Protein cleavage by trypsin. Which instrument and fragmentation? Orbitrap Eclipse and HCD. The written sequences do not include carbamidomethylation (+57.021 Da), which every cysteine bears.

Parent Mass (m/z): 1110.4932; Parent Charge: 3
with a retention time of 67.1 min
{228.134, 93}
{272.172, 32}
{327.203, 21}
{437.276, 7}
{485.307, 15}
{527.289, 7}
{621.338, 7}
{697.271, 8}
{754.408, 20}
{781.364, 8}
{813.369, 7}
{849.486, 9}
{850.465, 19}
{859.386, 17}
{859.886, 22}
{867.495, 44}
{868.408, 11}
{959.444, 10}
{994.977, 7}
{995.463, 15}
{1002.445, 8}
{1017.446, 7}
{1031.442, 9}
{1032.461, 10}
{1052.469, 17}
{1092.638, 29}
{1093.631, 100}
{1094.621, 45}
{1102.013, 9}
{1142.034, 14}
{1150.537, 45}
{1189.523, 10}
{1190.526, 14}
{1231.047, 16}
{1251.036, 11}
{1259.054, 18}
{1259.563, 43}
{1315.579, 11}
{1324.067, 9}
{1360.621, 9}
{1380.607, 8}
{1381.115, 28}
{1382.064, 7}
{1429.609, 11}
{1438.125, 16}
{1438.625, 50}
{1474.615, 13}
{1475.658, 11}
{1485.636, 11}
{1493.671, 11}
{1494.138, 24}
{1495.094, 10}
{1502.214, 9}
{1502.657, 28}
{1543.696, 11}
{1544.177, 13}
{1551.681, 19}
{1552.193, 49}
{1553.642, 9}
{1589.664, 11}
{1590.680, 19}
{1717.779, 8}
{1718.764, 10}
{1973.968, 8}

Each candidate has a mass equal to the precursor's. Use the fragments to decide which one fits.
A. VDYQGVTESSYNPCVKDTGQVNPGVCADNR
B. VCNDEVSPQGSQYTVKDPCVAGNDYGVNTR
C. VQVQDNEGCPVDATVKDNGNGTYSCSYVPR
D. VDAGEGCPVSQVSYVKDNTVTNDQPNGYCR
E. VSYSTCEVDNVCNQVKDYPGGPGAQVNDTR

Answer C: VQVQDNEGCPVDATVKDNGNGTYSCSYVPR. Tally of matched b and y ions: 2 for A, 1 for B, 23 for C, 1 for D and 0 for E.

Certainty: almost certain
Ion assignments:
mz,ion
228.134,b2
272.172,y2
327.203,b3
621.338,y5
781.364,y6
813.369,b7
859.386,y15++
859.886,y15++ isotope
868.408,y7
959.444,y17++
994.977,y18++
1031.442,y8
1052.469,y19++
1102.013,y20++
1142.034,y21-NH3++
1150.537,y21++
1189.523,y10
1190.526,y10 isotope
1259.054,y23++
1259.563,y23++ isotope
1360.621,y12
1380.607,y25++
1429.609,y26-NH3++
1438.125,y26++
1438.625,y26++ isotope
1474.615,y13
1551.681,y28++
1552.193,y28++ isotope
1589.664,y14
1590.680,y14 isotope
1717.779,y15